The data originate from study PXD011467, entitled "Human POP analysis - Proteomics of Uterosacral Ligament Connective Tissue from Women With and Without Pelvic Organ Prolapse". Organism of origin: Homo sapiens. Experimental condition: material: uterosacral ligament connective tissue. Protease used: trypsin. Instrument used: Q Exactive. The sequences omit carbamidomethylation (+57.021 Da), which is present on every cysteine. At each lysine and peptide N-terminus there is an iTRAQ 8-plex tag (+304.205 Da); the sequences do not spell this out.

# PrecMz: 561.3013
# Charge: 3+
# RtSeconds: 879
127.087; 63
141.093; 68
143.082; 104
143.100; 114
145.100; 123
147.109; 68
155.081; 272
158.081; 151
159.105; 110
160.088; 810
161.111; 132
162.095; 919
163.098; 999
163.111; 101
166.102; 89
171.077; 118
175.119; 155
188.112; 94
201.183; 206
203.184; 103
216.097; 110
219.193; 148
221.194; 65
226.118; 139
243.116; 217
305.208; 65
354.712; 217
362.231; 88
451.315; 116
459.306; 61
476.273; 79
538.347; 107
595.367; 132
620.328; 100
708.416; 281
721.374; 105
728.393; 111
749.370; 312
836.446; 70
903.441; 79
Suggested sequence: GNSGEPGAP(+15.99)GSK
Probability correct: 90%
Molecular formula: C56[13C]14H116N20[15N]2O25
Mass error: -4.3 ppm
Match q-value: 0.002
Protein match: Collagen alpha-1(I) chain (COL1A1, P02452)
Protein's organism: Homo sapiens
Neutral mass: 1680.882 Da
Order not shown by the fragments: S3-G4, P6-G7
Explained peaks: internal PGA at 226.118 | y4++ at 354.712 | b1+ at 362.231 | y1+ at 451.315 | b2+ at 476.273 | y2+ at 538.347 | y3+ at 595.367 | b4+ at 620.328 | y4+ at 708.416 | a5+ at 721.374 | b5+ at 749.370 | b7+ at 903.441